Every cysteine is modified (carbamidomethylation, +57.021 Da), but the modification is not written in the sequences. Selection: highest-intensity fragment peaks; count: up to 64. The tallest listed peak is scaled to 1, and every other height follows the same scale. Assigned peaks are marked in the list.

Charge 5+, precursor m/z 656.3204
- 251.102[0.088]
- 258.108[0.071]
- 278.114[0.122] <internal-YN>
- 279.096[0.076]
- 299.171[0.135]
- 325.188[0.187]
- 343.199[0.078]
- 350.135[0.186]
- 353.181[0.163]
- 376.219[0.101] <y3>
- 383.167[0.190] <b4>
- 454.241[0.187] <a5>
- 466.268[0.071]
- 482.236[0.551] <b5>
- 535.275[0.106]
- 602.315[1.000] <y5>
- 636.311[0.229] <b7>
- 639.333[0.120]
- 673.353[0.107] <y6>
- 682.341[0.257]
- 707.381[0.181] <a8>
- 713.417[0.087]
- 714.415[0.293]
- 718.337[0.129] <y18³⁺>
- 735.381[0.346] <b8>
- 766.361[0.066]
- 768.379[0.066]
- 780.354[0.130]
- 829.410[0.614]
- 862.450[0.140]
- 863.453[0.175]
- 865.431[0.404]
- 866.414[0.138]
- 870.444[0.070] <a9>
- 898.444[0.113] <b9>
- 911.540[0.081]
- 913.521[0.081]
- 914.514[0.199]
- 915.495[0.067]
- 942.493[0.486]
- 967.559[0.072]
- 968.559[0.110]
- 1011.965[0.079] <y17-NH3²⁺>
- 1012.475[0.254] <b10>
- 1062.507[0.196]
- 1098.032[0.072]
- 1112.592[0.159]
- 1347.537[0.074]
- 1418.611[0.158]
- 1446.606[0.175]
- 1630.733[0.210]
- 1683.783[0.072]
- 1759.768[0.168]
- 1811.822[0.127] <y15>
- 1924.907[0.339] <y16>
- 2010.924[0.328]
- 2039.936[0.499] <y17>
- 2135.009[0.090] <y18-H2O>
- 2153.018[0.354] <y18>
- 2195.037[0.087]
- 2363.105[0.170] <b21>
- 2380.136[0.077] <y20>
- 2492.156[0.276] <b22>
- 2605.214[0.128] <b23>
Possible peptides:
1. ASSHVPGVYNILDLEEEKTEIELAPETQK and a calcium ion in place of two protons (+37.947 Da), position not fixed by the fragments (confidence 0.90)
Source protein: DUF6699 domain-containing protein (BJF96_g31, A0A2J8EHD7); Position in protein: 28-56; Neutral mass: 3276.566 Da

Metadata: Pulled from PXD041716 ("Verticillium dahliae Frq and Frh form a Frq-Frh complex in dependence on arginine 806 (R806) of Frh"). The sample material stems from Verticillium dahliae JR2. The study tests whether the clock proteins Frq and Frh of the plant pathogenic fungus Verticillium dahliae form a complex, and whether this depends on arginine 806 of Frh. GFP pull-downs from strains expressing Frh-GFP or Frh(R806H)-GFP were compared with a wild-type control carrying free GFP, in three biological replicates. Conditions of this sample: strain: JR2; material: mycelium; medium: simulated xylem medium; time: 2 days; extract: GFP pull-down eluate. The protease here was trypsin. Instrument of acquisition: Q Exactive HF. Where isotope peaks gave a fragment's charge, it was converted to its singly charged m/z.